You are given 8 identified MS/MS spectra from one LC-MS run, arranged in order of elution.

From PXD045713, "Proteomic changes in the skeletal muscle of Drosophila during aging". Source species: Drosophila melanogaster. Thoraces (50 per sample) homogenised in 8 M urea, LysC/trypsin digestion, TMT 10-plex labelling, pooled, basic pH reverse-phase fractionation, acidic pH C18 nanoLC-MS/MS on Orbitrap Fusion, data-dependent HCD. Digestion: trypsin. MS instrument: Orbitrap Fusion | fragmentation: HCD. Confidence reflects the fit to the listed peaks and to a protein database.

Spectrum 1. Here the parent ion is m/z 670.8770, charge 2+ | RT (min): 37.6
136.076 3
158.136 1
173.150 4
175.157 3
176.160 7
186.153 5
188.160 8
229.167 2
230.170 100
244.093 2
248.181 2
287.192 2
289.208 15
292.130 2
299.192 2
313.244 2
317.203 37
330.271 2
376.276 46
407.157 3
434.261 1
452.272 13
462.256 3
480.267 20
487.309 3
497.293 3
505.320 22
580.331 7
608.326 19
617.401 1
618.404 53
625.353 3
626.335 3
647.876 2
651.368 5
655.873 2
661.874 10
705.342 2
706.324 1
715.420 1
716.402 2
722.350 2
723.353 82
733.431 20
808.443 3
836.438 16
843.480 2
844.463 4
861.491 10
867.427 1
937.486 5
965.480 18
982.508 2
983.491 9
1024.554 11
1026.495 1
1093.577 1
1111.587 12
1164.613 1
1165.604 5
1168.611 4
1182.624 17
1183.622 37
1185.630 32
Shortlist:
1) [TMT6plex]-SYQDLEK[TMT6plex] (almost certain, 99%)
Peak assignments:
136.076 3 imm(Y)
158.136 1 ?
173.150 4 ?
175.157 3 ?
176.160 7 ?
186.153 5 ?
188.160 8 ?
229.167 2 ?
230.170 100 tag ion
244.093 2 internal-QD
248.181 2 ?
287.192 2 ?
289.208 15 a1
292.130 2 internal-YQ
299.192 2 ?
313.244 2 ?
317.203 37 b1
330.271 2 ?
376.276 46 y1
407.157 3 internal-YQD
434.261 1 ?
452.272 13 a2
462.256 3 b2-H2O
480.267 20 b2
487.309 3 y2-H2O
497.293 3 ?
505.320 22 y2
580.331 7 a3
608.326 19 b3
617.401 1 ?
618.404 53 y3
625.353 3 ?
626.335 3 ?
647.876 2 ?
651.368 5 ?
655.873 2 ?
661.874 10 p-H2O 2+
705.342 2 b4-H2O
706.324 1 b4-NH3
715.420 1 y4-H2O
716.402 2 y4-NH3
722.350 2 ?
723.353 82 b4
733.431 20 y4
808.443 3 a5
836.438 16 b5
843.480 2 y5-H2O
844.463 4 y5-NH3
861.491 10 y5
867.427 1 ?
937.486 5 a6
965.480 18 b6
982.508 2 ?
983.491 9 ?
1024.554 11 y6
1026.495 1 ?
1093.577 1 ?
1111.587 12 ?
1164.613 1 ?
1165.604 5 ?
1168.611 4 ?
1182.624 17 ?
1183.622 37 ?
1185.630 32 ?

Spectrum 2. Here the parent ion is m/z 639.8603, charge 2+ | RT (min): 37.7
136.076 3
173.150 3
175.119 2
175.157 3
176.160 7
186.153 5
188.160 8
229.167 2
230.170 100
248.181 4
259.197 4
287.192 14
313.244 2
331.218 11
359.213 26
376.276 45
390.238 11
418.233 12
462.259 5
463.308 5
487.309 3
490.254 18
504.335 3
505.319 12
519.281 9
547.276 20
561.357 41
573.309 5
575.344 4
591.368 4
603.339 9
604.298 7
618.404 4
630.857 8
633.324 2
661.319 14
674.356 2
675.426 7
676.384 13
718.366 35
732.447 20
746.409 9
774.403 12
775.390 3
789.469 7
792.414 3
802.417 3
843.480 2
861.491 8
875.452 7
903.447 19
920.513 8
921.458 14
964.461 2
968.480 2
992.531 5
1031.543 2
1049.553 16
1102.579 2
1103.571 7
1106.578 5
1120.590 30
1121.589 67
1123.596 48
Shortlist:
1) [TMT6plex]-GMEGGLEK[TMT6plex] (almost certain, 99%)
Peak assignments:
136.076 3 ?
173.150 3 ?
175.119 2 ?
175.157 3 ?
176.160 7 ?
186.153 5 ?
188.160 8 ?
229.167 2 ?
230.170 100 tag ion
248.181 4 ?
259.197 4 a1
287.192 14 b1
313.244 2 ?
331.218 11 ?
359.213 26 ?
376.276 45 y1
390.238 11 a2
418.233 12 b2
462.259 5 ?
463.308 5 ?
487.309 3 y2-H2O
490.254 18 ?
504.335 3 ?
505.319 12 y2
519.281 9 a3
547.276 20 b3
561.357 41 ?
573.309 5 ?
575.344 4 ?
591.368 4 ?
603.339 9 ?
604.298 7 b4
618.404 4 y3
630.857 8 p-H2O 2+
633.324 2 a5
661.319 14 b5
674.356 2 ?
675.426 7 y4
676.384 13 ?
718.366 35 ?
732.447 20 y5
746.409 9 a6
774.403 12 b6
775.390 3 ?
789.469 7 ?
792.414 3 ?
802.417 3 ?
843.480 2 y6-H2O
861.491 8 y6
875.452 7 a7
903.447 19 b7
920.513 8 ?
921.458 14 ?
964.461 2 ?
968.480 2 ?
992.531 5 y7
1031.543 2 ?
1049.553 16 ?
1102.579 2 ?
1103.571 7 ?
1106.578 5 ?
1120.590 30 ?
1121.589 67 ?
1123.596 48 ?

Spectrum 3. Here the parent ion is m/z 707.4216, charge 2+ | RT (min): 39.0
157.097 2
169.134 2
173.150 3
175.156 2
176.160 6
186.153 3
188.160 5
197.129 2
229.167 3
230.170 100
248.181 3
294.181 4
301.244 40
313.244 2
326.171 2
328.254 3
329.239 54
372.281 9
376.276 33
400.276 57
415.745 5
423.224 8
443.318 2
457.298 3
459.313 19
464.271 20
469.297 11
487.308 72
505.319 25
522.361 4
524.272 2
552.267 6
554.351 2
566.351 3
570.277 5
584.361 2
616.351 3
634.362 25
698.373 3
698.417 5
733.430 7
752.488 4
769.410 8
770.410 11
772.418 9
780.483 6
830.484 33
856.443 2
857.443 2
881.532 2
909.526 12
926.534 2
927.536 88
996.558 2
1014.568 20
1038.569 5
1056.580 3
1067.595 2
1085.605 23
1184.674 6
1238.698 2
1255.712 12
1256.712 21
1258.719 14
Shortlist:
1) [TMT6plex]-VASPPVEEK[TMT6plex] (almost certain, 99%)
Peak assignments:
157.097 2 ?
169.134 2 internal-PV-CO
173.150 3 ?
175.156 2 ?
176.160 6 ?
186.153 3 ?
188.160 5 ?
197.129 2 internal-PV
229.167 3 ?
230.170 100 tag ion
248.181 3 ?
294.181 4 internal-PPV
301.244 40 a1
313.244 2 ?
326.171 2 internal-PVE
328.254 3 ?
329.239 54 b1
372.281 9 a2
376.276 33 y1
400.276 57 b2
415.745 5 y5 2+
423.224 8 internal-PPVE
443.318 2 ?
457.298 3 ?
459.313 19 a3
464.271 20 y6 2+
469.297 11 b3-H2O
487.308 72 b3
505.319 25 y2
522.361 4 ?
524.272 2 ?
552.267 6 internal-PPVEE
554.351 2 ?
566.351 3 b4-H2O
570.277 5 ?
584.361 2 b4
616.351 3 y3-H2O
634.362 25 y3
698.373 3 ?
698.417 5 p-H2O 2+
733.430 7 y4
752.488 4 a6
769.410 8 ?
770.410 11 ?
772.418 9 ?
780.483 6 b6
830.484 33 y5
856.443 2 ?
857.443 2 ?
881.532 2 a7
909.526 12 b7
926.534 2 ?
927.536 88 y6
996.558 2 y7-H2O
1014.568 20 y7
1038.569 5 b8
1056.580 3 ?
1067.595 2 y8-H2O
1085.605 23 y8
1184.674 6 ?
1238.698 2 ?
1255.712 12 ?
1256.712 21 ?
1258.719 14 ?

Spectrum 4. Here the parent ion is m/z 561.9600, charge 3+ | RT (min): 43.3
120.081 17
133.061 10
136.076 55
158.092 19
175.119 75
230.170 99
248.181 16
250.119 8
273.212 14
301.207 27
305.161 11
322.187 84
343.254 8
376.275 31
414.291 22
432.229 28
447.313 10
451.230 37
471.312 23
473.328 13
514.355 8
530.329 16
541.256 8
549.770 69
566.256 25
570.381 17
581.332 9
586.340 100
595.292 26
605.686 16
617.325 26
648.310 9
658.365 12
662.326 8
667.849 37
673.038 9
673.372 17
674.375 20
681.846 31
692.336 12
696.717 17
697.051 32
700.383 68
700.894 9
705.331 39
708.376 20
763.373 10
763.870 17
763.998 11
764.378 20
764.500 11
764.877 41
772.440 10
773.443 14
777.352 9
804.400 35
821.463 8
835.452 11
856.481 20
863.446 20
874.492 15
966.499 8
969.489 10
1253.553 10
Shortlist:
1) [TMT6plex]-ALGDNYVRDEFR (almost certain, 99%)
Peak assignments:
120.081 17 imm(F)
133.061 10 ?
136.076 55 imm(Y)
158.092 19 y1-NH3
175.119 75 y1
230.170 99 tag ion
248.181 16 ?
250.119 8 ?
273.212 14 a1
301.207 27 b1
305.161 11 y2-NH3
322.187 84 y2
343.254 8 ?
376.275 31 ?
414.291 22 b2
432.229 28 ?
447.313 10 ?
451.230 37 y3
471.312 23 b3
473.328 13 ?
514.355 8 ?
530.329 16 ?
541.256 8 y8-NH3 2+
549.770 69 y8 2+
566.256 25 y4
570.381 17 ?
581.332 9 ?
586.340 100 b4
595.292 26 ?
605.686 16 ?
617.325 26 b9 2+
648.310 9 ?
658.365 12 ?
662.326 8 ?
667.849 37 ?
673.038 9 ?
673.372 17 ?
674.375 20 ?
681.846 31 b10 2+
692.336 12 y11 2+
696.717 17 ?
697.051 32 ?
700.383 68 b5
700.894 9 ?
705.331 39 y5-NH3
708.376 20 ?
763.373 10 ?
763.870 17 ?
763.998 11 ?
764.378 20 ?
764.500 11 ?
764.877 41 ?
772.440 10 ?
773.443 14 ?
777.352 9 ?
804.400 35 y6-NH3
821.463 8 ?
835.452 11 a6
856.481 20 ?
863.446 20 b6
874.492 15 ?
966.499 8 ?
969.489 10 ?
1253.553 10 y10-NH3
Likely co-fragmented peptide: [TMT6plex]-YSDILER, charge 2, m/z 562.81; its peaks: y4 530.329, b3 595.292, b4 708.376, b5 821.463

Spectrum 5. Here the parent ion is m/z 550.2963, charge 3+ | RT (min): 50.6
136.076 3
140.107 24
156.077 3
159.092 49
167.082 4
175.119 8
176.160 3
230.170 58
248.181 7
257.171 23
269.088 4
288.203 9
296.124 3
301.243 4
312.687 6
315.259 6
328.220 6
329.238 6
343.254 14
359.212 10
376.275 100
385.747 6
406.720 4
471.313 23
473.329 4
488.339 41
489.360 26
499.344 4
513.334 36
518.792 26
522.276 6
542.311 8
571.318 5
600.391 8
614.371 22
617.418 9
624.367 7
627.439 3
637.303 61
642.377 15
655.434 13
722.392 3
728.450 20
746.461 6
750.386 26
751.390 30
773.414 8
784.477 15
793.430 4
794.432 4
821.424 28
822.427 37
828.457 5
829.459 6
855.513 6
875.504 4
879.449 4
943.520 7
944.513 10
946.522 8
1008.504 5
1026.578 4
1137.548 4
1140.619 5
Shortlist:
1) [TMT6plex]-EYDLAWEHK[TMT6plex] (almost certain, 99%)
Peak assignments:
136.076 3 imm(Y)
140.107 24 ?
156.077 3 ?
159.092 49 imm(W)
167.082 4 ?
175.119 8 ?
176.160 3 ?
230.170 58 tag ion
248.181 7 ?
257.171 23 y2 2+
269.088 4 ?
288.203 9 ?
296.124 3 ?
301.243 4 ?
312.687 6 y3-H2O 2+
315.259 6 ?
328.220 6 ?
329.238 6 ?
343.254 14 ?
359.212 10 b1
376.275 100 y1
385.747 6 ?
406.720 4 ?
471.313 23 ?
473.329 4 ?
488.339 41 ?
489.360 26 ?
499.344 4 ?
513.334 36 y2
518.792 26 ?
522.276 6 b2
542.311 8 ?
571.318 5 ?
600.391 8 ?
614.371 22 ?
617.418 9 ?
624.367 7 y3-H2O
627.439 3 ?
637.303 61 b3
642.377 15 y3
655.434 13 ?
722.392 3 a4
728.450 20 ?
746.461 6 ?
750.386 26 b4
751.390 30 ?
773.414 8 ?
784.477 15 ?
793.430 4 a5
794.432 4 ?
821.424 28 b5
822.427 37 ?
828.457 5 y4
829.459 6 ?
855.513 6 ?
875.504 4 ?
879.449 4 ?
943.520 7 ?
944.513 10 ?
946.522 8 ?
1008.504 5 ?
1026.578 4 ?
1137.548 4 ?
1140.619 5 ?

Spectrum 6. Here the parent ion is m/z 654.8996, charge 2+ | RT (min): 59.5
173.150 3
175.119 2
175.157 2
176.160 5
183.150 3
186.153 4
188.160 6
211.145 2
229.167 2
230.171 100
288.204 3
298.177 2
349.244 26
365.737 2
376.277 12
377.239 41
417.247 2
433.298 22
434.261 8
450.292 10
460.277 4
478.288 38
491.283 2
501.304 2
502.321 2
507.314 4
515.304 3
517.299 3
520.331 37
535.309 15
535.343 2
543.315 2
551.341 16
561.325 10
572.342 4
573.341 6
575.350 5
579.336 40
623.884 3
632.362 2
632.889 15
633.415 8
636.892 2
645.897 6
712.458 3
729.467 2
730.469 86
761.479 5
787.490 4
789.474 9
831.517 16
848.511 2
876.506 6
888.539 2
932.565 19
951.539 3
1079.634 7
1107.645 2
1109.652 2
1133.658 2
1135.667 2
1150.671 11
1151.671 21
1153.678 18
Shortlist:
1) [TMT6plex]-FTTPLSGK[TMT6plex] (almost certain, 99%)
Peak assignments:
173.150 3 ?
175.119 2 ?
175.157 2 ?
176.160 5 ?
183.150 3 internal-PL-CO
186.153 4 ?
188.160 6 ?
211.145 2 internal-PL
229.167 2 ?
230.171 100 tag ion
288.204 3 ?
298.177 2 internal-PLS
349.244 26 a1
365.737 2 y5 2+
376.277 12 y1
377.239 41 b1
417.247 2 ?
433.298 22 y2
434.261 8 ?
450.292 10 a2
460.277 4 b2-H2O
478.288 38 b2
491.283 2 ?
501.304 2 ?
502.321 2 y3-H2O
507.314 4 ?
515.304 3 ?
517.299 3 ?
520.331 37 y3
535.309 15 ?
535.343 2 ?
543.315 2 ?
551.341 16 a3
561.325 10 b3-H2O
572.342 4 ?
573.341 6 ?
575.350 5 ?
579.336 40 b3
623.884 3 ?
632.362 2 ?
632.889 15 ?
633.415 8 y4
636.892 2 ?
645.897 6 p-H2O 2+
712.458 3 y5-H2O
729.467 2 ?
730.469 86 y5
761.479 5 a5
787.490 4 ?
789.474 9 b5
831.517 16 y6
848.511 2 a6
876.506 6 b6
888.539 2 ?
932.565 19 y7
951.539 3 ?
1079.634 7 ?
1107.645 2 ?
1109.652 2 ?
1133.658 2 ?
1135.667 2 ?
1150.671 11 ?
1151.671 21 ?
1153.678 18 ?

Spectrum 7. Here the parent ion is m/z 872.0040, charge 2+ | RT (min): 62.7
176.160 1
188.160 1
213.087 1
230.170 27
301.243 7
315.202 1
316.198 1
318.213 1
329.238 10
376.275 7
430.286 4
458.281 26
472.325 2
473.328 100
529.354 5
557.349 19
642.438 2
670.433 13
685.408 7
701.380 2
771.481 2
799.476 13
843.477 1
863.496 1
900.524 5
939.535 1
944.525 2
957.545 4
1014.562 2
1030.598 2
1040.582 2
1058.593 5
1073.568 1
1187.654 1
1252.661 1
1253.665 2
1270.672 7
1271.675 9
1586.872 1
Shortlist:
1) [TMT6plex]-VEVLETGTPDPK[TMT6plex] (almost certain, 99%)
Peak assignments:
176.160 1 ?
188.160 1 ?
213.087 1 internal-PD
230.170 27 tag ion
301.243 7 a1
315.202 1 ?
316.198 1 ?
318.213 1 ?
329.238 10 b1
376.275 7 y1
430.286 4 a2
458.281 26 b2
472.325 2 ?
473.328 100 y2
529.354 5 a3
557.349 19 b3
642.438 2 a4
670.433 13 b4
685.408 7 y4
701.380 2 ?
771.481 2 a5
799.476 13 b5
843.477 1 y6
863.496 1 ?
900.524 5 b6
939.535 1 b7-H2O
944.525 2 y7
957.545 4 b7
1014.562 2 ?
1030.598 2 a8
1040.582 2 b8-H2O
1058.593 5 b8
1073.568 1 y8
1187.654 1 ?
1252.661 1 b10-H2O
1253.665 2 b10-H2O M+1
1270.672 7 b10
1271.675 9 b10 M+1
1586.872 1 ?

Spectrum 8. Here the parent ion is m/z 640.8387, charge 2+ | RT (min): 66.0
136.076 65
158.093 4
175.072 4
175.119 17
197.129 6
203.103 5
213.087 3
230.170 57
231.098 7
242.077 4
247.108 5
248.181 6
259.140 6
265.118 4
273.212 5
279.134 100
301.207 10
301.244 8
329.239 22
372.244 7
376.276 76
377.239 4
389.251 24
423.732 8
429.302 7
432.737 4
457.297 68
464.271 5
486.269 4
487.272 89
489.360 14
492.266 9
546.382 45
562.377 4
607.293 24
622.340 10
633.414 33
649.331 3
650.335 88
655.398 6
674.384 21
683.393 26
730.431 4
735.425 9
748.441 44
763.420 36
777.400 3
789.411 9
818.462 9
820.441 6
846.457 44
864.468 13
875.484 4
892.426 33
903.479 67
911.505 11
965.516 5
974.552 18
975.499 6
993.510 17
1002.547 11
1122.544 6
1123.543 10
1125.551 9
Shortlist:
1) [TMT6plex]-FDDLGDITR (highly likely, 90%)
Peak assignments:
136.076 65 ?
158.093 4 y1-NH3
175.072 4 ?
175.119 17 y1
197.129 6 ?
203.103 5 ?
213.087 3 ?
230.170 57 tag ion
231.098 7 ?
242.077 4 ?
247.108 5 ?
248.181 6 ?
259.140 6 y2-NH3
265.118 4 ?
273.212 5 ?
279.134 100 ?
301.207 10 ?
301.244 8 ?
329.239 22 ?
372.244 7 ?
376.276 76 ?
377.239 4 b1
389.251 24 y3
423.732 8 ?
429.302 7 ?
432.737 4 ?
457.297 68 ?
464.271 5 a2
486.269 4 y4-H2O
487.272 89 ?
489.360 14 ?
492.266 9 b2
546.382 45 ?
562.377 4 ?
607.293 24 b3
622.340 10 ?
633.414 33 ?
649.331 3 ?
650.335 88 ?
655.398 6 ?
674.384 21 y6
683.393 26 ?
730.431 4 ?
735.425 9 ?
748.441 44 ?
763.420 36 ?
777.400 3 b5
789.411 9 y7
818.462 9 ?
820.441 6 ?
846.457 44 ?
864.468 13 ?
875.484 4 ?
892.426 33 b6
903.479 67 ?
911.505 11 ?
965.516 5 ?
974.552 18 ?
975.499 6 ?
993.510 17 ?
1002.547 11 ?
1122.544 6 ?
1123.543 10 ?
1125.551 9 ?